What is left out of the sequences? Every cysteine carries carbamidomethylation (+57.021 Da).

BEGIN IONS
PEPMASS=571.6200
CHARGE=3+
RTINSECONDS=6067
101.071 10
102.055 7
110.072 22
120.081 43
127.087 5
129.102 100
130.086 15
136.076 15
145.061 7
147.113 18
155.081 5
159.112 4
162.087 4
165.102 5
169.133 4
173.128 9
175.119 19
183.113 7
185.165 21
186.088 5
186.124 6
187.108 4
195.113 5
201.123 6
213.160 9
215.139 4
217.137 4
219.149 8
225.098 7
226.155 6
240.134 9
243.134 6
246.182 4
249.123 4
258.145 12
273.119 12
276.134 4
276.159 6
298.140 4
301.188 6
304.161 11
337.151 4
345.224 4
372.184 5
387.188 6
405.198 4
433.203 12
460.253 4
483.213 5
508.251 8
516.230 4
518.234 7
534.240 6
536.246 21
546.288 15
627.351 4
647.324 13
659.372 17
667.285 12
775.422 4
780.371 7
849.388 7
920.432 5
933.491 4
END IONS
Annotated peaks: 147.11 [y1 +K], 276.16 [y2 +E], 405.20 [y3 +E], 534.24 [y4 +E], 647.32 [y5 +L], 775.42 [y6 +K], 933.49 [y8 +SA], 536.25 [b5], 667.29 [b6 +M], 780.37 [b7 +L], 129.10 [y1-18], 130.09 [y1-17], 258.15 [y2-18], 387.19 [y3-18], 516.23 [y4-18], 518.23 [b5-18], 849.39 [b8-18], 920.43 [b9-18], 508.25 [a5], 101.07 [Imm-Q], 102.06 [Imm-E], 110.07 [Imm-H]
Rank 1: (-17.03)-QSLSHMLSAKLEEEK
Confidence: secure
Not ruled out: none
Modifications: cyclisation to pyroglutamate on the N-terminus
Calculated mass: 1711.8451 Da
Precursor mass error: -4.0 ppm
Bonds covered: 9 of 14
From protein: Coatomer subunit beta (COPB1, P53618)
Position in protein: 637-651
Species: Homo sapiens
Measured neutral mass: 1711.838 Da
Stretches of unproven order: Q1-H5, S8-A9

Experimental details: Species: Homo sapiens. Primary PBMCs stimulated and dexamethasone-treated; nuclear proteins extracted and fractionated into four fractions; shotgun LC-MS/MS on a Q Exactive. Sample conditions: material: peripheral blood mononuclear cells; treatment: inflammatory stimulation plus dexamethasone; extract: nuclear proteins; method: Q Exactive LC-MS/MS. Digested with trypsin. Fragmentation = HCD.